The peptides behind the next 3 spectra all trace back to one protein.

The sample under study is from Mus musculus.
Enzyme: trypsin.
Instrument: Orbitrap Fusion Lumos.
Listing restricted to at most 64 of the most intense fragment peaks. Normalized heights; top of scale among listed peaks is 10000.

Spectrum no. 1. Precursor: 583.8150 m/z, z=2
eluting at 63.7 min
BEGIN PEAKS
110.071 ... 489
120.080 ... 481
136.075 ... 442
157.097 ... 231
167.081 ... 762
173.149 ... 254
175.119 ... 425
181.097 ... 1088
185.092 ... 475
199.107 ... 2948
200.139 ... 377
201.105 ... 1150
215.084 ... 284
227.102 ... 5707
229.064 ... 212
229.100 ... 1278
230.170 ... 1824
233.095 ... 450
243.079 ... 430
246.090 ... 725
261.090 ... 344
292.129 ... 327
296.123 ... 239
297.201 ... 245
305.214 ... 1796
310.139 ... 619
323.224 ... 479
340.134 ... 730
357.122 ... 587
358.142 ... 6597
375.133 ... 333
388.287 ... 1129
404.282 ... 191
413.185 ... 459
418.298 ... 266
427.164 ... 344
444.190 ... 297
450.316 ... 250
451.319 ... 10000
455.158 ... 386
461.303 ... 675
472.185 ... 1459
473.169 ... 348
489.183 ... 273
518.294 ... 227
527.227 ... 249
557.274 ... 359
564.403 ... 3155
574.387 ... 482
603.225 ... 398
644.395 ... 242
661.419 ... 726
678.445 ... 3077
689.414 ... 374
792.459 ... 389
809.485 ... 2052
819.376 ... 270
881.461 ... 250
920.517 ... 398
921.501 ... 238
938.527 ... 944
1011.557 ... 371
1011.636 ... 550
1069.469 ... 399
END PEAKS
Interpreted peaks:
m/z 199.107: int. PE-CO
m/z 201.105: a2
m/z 227.102: int. PE
m/z 229.100: b2
m/z 233.095: int. EM-CO
m/z 243.079: int. EM-H2O
m/z 246.090: int. MN
m/z 261.090: int. EM
m/z 305.214: tag ion
m/z 340.134: b3-H2O
m/z 357.122: int. EMN-H2O
m/z 358.142: b3
m/z 375.133: int. EMN
m/z 451.319: y1
m/z 472.185: int. PEMN
m/z 489.183: b4
m/z 518.294: y6²⁺
m/z 564.403: y2
m/z 603.225: b5
m/z 661.419: y3-NH3
m/z 678.445: y3
m/z 792.459: y4-NH3
m/z 809.485: y4
m/z 920.517: y5-H2O
m/z 921.501: y5-NH3
m/z 938.527: y5
Putative peptide: MPEMNIK(tmtpro)
Conf.: 0.99

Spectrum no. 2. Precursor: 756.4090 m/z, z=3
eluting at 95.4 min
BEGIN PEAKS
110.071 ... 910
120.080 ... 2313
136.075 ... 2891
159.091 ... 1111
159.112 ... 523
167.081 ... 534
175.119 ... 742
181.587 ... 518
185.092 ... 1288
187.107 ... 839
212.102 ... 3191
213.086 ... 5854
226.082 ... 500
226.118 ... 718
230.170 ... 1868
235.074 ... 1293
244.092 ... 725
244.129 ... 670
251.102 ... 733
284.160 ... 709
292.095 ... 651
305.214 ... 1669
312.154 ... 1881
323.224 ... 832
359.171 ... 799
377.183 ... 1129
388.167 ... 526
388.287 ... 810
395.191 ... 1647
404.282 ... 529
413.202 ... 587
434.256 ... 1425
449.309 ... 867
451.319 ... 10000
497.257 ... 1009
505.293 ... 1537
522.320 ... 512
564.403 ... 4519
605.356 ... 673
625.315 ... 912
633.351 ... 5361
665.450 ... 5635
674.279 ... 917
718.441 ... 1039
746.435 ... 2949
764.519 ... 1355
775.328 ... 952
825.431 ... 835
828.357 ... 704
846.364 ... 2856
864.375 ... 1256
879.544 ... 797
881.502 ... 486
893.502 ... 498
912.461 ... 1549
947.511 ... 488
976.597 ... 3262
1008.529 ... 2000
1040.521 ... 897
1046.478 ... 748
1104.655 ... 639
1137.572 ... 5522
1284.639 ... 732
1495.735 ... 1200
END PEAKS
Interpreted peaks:
m/z 226.118: int. GAP
m/z 235.074: b2
m/z 244.129: int. SVG
m/z 292.095: b3
m/z 305.214: tag ion
m/z 312.154: int. PDV
m/z 413.202: int. PDVT
m/z 451.319: y1
m/z 564.403: y2
m/z 665.450: y3
m/z 674.279: b7-H2O
m/z 764.519: y4
m/z 775.328: b8-H2O
m/z 846.364: b9-H2O
m/z 864.375: b9
m/z 879.544: y5
m/z 976.597: y6
m/z 1046.478: b11-H2O
m/z 1104.655: y8
Putative peptide: M(ox)SGIDATTALSVGAPDVTLK(tmtpro)
Conf.: 0.99

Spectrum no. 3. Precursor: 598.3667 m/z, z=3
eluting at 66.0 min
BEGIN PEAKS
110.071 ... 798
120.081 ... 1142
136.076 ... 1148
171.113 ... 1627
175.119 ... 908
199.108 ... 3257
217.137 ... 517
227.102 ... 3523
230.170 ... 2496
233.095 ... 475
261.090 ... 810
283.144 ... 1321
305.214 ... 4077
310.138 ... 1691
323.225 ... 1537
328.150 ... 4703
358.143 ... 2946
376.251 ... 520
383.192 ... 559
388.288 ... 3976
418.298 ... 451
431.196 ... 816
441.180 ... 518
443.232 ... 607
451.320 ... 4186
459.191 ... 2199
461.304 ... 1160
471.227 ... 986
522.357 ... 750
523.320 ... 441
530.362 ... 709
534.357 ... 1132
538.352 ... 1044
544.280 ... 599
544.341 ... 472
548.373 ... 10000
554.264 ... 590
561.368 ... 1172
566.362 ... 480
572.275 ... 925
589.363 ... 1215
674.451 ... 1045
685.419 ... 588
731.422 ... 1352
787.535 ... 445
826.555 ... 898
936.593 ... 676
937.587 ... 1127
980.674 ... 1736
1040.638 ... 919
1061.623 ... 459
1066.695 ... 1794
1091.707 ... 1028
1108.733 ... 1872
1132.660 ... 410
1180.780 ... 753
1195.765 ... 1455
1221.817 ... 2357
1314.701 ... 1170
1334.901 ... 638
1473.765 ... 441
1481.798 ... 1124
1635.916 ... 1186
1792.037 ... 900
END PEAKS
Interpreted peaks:
m/z 171.113: a2
m/z 199.108: b2
m/z 227.102: int. PE
m/z 233.095: int. EM-CO
m/z 261.090: int. EM
m/z 305.214: tag ion
m/z 310.138: b3-H2O
m/z 328.150: b3
m/z 358.143: int. PEM
m/z 431.196: a4
m/z 441.180: b4-H2O
m/z 451.320: y1
m/z 459.191: b4
m/z 471.227: int. PEMI
m/z 530.362: y2-H2O
m/z 544.280: a5
m/z 548.373: y2
m/z 554.264: b5-H2O
m/z 561.368: int. QK(tmtpro)
m/z 572.275: b5
m/z 674.451: int. IQK(tmtpro)
m/z 787.535: int. IIQK(tmtpro)
m/z 980.674: y3
m/z 1091.707: y4-NH3
m/z 1108.733: y4
m/z 1221.817: y5
m/z 1334.901: y6
Putative peptide: TPEMIIQK(tmtpro)PK(tmtpro)
Conf.: 0.99

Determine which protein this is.
AHNAK nucleoprotein (Ahnak, E9Q616).